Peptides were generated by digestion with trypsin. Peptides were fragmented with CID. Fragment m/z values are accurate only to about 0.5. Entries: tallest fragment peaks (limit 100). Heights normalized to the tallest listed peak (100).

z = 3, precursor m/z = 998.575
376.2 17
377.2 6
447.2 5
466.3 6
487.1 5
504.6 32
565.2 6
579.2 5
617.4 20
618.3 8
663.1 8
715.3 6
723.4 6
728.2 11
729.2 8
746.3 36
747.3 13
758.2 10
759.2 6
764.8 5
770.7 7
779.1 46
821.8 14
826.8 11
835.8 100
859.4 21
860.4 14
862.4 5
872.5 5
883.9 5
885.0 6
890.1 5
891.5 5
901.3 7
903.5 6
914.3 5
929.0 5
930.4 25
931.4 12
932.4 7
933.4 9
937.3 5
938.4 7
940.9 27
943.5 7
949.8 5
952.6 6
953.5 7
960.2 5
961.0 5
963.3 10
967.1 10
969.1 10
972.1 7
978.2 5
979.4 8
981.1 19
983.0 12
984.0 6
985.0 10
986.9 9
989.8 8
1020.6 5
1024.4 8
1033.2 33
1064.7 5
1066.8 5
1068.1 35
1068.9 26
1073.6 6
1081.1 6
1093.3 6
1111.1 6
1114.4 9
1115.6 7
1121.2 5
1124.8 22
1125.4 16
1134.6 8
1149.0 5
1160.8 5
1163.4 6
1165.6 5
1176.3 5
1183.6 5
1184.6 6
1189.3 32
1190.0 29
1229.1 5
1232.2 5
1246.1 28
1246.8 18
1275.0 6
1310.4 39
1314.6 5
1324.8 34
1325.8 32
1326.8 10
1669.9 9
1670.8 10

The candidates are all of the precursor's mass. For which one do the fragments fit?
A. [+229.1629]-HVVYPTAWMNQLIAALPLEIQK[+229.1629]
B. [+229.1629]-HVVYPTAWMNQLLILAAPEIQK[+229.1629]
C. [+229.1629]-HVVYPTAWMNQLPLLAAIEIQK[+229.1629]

Candidate C. Matches (b and y ions) = 21 for A, 19 for B and 24 for C.

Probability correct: 99%
Ions assigned: 835.8 is b12++ | 779.1 is b11++ | 746.3 is y4+ | 1068.1 is b17++ | 1324.8 is y10+ | 1325.8 is y10+ iso1 | 1189.3 is b19++ | 1246.1 is b20++ | 940.9 is b14++ | 930.4 is y6+ | 1124.8 is b18++ or y18-H2O++ | 859.4 is y5+ | 617.4 is y3+ | 376.2 is y1+ | 860.4 is y5+ iso1 | 747.3 is y4+ iso1 | 931.4 is y6+ iso1 | 826.8 is b12-NH3++ or b12-H2O++ | 728.2 is b4+ | 1670.8 is b12+ iso1 | 1669.9 is b12+ | 618.3 is y3+ iso1 | 565.2 is b3+ | 466.3 is b2+ | 377.2 is y1+ iso1 | 1314.6 is b9+ | 1183.6 is b8+ | 1165.6 is b8-H2O+ | 883.9 is b13++